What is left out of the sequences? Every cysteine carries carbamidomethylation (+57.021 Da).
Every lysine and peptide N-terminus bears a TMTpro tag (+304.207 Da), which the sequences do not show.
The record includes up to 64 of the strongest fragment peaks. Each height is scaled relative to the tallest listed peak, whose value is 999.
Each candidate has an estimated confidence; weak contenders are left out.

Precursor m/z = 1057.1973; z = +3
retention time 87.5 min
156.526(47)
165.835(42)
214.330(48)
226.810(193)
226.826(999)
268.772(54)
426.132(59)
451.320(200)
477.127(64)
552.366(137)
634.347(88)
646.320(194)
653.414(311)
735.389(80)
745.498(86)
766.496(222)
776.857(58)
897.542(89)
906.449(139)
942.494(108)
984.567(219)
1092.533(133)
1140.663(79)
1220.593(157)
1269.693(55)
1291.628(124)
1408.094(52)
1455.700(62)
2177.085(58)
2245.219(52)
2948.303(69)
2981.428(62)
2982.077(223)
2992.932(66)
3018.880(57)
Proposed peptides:
- NSQTGNWQAYDM[+15.9949]IAEGVSMITTK [99%]
Calculated monoisotopic mass: 3168.5717 Da
Mass error: -0.5 ppm
Matched intensity: 45%
Bond coverage: 14 of 22
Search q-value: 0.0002
Observed mass: 3168.570 Da
Peaks accounted for: 653.414 y3, 766.496 y4, 984.567 y6, 451.320 y1, 1220.593 b8, 906.449 b6, 552.366 y2, 1092.533 b7, 1291.628 b9, 897.542 y5, 634.347 b3, 735.389 b4, 1140.663 y8, 426.132 internal YDM[+15.9949], 1269.693 y9

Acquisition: Enzyme: trypsin. Recorded on Orbitrap Fusion Lumos.